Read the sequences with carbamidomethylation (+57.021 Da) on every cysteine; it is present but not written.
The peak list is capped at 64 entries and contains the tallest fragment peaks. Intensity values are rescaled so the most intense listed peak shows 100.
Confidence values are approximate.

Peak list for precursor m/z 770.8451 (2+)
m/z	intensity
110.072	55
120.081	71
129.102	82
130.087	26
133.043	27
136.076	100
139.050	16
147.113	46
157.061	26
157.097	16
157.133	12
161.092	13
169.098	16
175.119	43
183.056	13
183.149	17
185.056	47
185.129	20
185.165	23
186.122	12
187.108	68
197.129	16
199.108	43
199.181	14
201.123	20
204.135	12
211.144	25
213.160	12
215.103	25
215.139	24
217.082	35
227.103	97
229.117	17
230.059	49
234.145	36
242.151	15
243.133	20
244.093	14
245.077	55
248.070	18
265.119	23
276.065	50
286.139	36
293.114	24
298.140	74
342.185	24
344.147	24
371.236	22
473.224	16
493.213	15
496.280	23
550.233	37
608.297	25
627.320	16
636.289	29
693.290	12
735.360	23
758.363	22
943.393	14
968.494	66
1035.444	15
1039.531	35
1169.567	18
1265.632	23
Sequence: CDPEAPLMMYVSK
Confidence: 99%
Elemental formula: C66H105N15O21S3
Calculated mass: 1539.6772 Da
Precursor error: -1.0 ppm
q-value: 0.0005
Precursor neutral mass: 1539.676 Da
Order not fixed by the main ion series: C1-D2, P3-E4, P6-L7, Y10-V11
Fragment annotation: [(129.102, "y1-H2O"), (130.087, "y1-NH3"), (133.043, "a1"), (136.076, "Y immonium"), (147.113, "y1"), (234.145, "y2"), (248.070, "a2"), (276.065, "b2"), (298.140, "int PEA"), (342.185, "int PLM"), (473.224, "int PLMM"), (496.280, "y4"), (627.320, "y5"), (636.289, "int PLMMY"), (735.360, "int PLMMYV"), (758.363, "y6"), (968.494, "y8"), (1039.531, "y9"), (1265.632, "y11")]

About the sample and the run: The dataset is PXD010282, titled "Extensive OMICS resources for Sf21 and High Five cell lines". Species listed for the study: Spodoptera frugiperda and Trichoplusia ni. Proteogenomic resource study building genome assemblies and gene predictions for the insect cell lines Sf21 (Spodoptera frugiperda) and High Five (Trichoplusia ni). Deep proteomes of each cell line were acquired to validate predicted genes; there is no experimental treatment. The sample: strain: Sf21; material: cells; extract: tryptic peptides, high pH reversed-phase prefractionated; method: MaxQuant Andromeda peak list, HCD FTMS. Protease used: trypsin. The software merged each recognised isotope cluster into one peak at charge 1.